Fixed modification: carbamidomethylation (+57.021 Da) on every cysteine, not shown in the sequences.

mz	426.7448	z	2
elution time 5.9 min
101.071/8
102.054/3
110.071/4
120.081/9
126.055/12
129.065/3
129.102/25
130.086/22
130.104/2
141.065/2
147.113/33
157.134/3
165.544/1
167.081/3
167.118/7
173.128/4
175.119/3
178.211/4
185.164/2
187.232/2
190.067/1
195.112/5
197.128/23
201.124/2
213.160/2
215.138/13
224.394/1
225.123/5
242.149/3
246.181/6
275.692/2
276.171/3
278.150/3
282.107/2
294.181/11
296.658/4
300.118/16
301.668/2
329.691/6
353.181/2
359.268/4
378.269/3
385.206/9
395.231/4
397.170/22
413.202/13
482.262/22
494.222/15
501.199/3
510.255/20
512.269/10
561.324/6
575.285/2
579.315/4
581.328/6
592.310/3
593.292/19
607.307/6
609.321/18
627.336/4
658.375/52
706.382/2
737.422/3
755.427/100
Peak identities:
m/z 147.113: y1 +K
m/z 246.181: y2 +V
m/z 359.268: y3 +I
m/z 561.324: y5 +SD
m/z 658.375: y6 +P
m/z 329.691: y6^2+
m/z 755.427: y7 +P
m/z 195.112: b2 +PP
m/z 494.222: b5 +PSD
m/z 607.307: b6 +I
m/z 706.382: b7 +V
m/z 129.102: y1-H2O
m/z 130.086: y1-NH3
m/z 737.422: y7-H2O
m/z 167.118: a2
m/z 579.315: a6
m/z 185.164: int(IV-CO)
m/z 213.160: int(IV)
m/z 282.107: int(PSD-H2O)
m/z 300.118: int(PSD)
m/z 397.170: int(PPSD)
m/z 413.202: int(PSDI)
m/z 510.255: int(PPSDI)
m/z 512.269: int(PSDIV)
m/z 609.321: int(PPSDIV)
m/z 130.104: y1-H2O isotope
Best hit: PPPSDIVK
Confidence: confident, 99%
Molecular formula: C39H65N9O12 | Precursor error: -0.3 ppm | Matched intensity: 65% | Backbone bonds with an ion: 6 of 7 | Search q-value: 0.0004 | Neutral mass: 851.475 Da

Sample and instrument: Digestion: trypsin. The instrument in this experiment was Orbitrap Fusion Lumos.